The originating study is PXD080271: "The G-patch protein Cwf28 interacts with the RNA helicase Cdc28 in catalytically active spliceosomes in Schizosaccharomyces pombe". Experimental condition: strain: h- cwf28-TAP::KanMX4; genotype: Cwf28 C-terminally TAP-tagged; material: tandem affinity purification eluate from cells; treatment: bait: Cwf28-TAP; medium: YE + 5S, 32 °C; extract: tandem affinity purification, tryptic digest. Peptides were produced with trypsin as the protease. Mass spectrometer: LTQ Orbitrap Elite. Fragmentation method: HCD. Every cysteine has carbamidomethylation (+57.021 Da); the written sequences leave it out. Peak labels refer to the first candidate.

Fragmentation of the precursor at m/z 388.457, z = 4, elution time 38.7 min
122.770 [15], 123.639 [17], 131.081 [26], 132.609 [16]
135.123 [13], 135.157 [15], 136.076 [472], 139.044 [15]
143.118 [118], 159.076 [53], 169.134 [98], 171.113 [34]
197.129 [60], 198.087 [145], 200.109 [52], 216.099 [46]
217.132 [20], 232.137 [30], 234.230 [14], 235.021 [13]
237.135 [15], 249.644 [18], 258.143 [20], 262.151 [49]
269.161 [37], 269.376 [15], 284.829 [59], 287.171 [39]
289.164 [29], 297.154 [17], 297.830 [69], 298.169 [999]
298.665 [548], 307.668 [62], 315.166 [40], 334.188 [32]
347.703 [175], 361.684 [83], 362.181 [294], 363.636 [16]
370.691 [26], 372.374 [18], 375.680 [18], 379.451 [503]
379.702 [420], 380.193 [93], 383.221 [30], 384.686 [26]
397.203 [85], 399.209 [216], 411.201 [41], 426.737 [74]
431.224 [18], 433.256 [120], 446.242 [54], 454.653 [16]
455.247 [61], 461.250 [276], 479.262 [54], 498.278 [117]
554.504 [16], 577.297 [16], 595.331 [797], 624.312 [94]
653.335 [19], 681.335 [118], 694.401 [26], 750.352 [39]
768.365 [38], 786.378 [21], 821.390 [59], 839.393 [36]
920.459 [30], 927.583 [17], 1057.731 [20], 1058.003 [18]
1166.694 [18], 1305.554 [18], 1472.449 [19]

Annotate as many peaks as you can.
- 298.169: y5++
- 595.331: y5
- 136.076: Imm-Y
- 362.181: b3-H2O
- 461.250: b4-H2O
- 399.209: y3
- 347.703: y6++
- 198.087: internal GSA-H2O
- 433.256: internal VPVH
- 681.335: b6-H2O
- 143.118: internal AV-CO
- 498.278: y4
- 169.134: internal VP-CO
- 624.312: b5-H2O
- 380.193: b3
- 426.737: y8++
- 455.247: y9++
- 197.129: internal VP
- 284.829: y8+++
- 479.262: b4
- 446.242: y9-H2O++
- 159.076: internal SA
- 200.109: y3++
- 262.151: y2
- 216.099: internal GSA
- 315.166: internal GSAV
- 768.365: b7-H2O
- 839.393: b8-H2O
- 171.113: internal AV
- 334.188: internal PVH
- 232.137: y6+++
- 383.221: y7++
- 289.164: y5-H2O++
- 131.081: internal SA-CO
- 384.686: b7-H2O++
- 694.401: y6
- 786.378: b7
- 258.143: internal SAV
- 249.644: y4++
- 237.135: internal HV

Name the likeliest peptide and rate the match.
ELHVYGSAVPVHSR (near certain)

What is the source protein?
Elongator complex protein 3 (elp3, O14023), residues 472 to 485.

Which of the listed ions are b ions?
b3, b4 and b7.